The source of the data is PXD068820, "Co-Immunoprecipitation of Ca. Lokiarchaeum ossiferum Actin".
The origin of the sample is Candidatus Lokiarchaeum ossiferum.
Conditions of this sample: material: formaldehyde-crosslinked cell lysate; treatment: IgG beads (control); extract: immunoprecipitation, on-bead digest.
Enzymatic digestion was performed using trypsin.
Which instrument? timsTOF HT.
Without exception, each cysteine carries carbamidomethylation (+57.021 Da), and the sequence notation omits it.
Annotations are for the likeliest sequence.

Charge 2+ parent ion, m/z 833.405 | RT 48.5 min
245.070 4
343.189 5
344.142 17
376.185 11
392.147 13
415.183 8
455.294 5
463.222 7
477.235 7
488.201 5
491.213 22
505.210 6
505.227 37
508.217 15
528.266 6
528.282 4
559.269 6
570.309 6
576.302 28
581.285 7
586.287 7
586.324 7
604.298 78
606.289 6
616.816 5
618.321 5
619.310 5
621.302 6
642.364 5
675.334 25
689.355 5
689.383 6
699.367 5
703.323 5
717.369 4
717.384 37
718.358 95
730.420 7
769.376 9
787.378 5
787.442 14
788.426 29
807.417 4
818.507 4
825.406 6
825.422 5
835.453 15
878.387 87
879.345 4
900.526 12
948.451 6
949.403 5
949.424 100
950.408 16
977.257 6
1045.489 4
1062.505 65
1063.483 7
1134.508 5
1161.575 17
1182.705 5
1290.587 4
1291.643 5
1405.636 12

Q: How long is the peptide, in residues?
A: Residue count: 14.

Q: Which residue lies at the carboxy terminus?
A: Lysine (K)

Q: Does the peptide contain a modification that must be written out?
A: Nope.

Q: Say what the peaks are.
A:
mz,ion
508.217,y4
621.302,y5
718.358,y6
878.387,y7
949.424,y8
1062.505,y9
1161.575,y10
581.285,y10²⁺
1405.636,y12
703.323,y12²⁺
376.185,b3
505.227,b4
604.298,b5
717.384,b6
788.426,b7
948.451,b8
1045.489,b9
586.287,b5-H2O
699.367,b6-H2O
477.235,a4
576.302,a5
689.383,a6
344.142,internal DEV
392.147,internal FDE
491.213,internal FDEV

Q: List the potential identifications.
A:
1. IFDEVLACPLCNSK	99%